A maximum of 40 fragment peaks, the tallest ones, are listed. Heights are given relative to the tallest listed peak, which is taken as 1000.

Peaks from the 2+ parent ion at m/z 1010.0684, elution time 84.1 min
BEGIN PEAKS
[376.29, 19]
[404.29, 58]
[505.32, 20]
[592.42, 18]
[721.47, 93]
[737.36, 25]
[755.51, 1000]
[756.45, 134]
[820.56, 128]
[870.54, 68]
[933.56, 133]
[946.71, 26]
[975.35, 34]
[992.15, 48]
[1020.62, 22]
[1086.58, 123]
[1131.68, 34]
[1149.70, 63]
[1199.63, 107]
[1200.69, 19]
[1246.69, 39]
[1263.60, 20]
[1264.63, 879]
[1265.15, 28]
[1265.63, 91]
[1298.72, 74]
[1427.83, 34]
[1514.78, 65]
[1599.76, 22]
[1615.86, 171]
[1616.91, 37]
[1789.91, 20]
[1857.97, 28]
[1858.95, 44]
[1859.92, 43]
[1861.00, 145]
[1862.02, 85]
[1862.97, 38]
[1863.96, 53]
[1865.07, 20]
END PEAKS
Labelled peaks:
755.51 y7
870.54 y8
1086.58 y10
1199.63 y11
1298.72 y12
1427.83 y13
1514.78 y14
1615.86 y15
404.29 b1
505.32 b2
592.42 b3
721.47 b4
820.56 b5
933.56 b6
1020.62 b7
1149.70 b8
1264.63 b9
737.36 y7-H2O
1131.68 b8-H2O
1246.69 b9-H2O
376.29 a1
756.45 y7 13C
1200.69 y11 13C
1616.91 y15 13C
Best hit: [TMTpro]-VTSEVLSEDPSLALVR 99%
Modifications: a TMTpro tag on the N-terminus
Calculated monoisotopic mass: 2018.1220 Da
Error: +0.1 ppm
Matched intensity: 82%
Cleavages seen: 9 of 15
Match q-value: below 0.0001
Order not fixed by the main ion series: P10-R16

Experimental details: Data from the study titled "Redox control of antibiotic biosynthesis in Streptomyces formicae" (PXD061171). Species: Streptomyces formicae. Enzyme: trypsin. Fragment spectra were generated by CID and measured on Orbitrap Eclipse. Fragment tolerance: 0.5 m/z.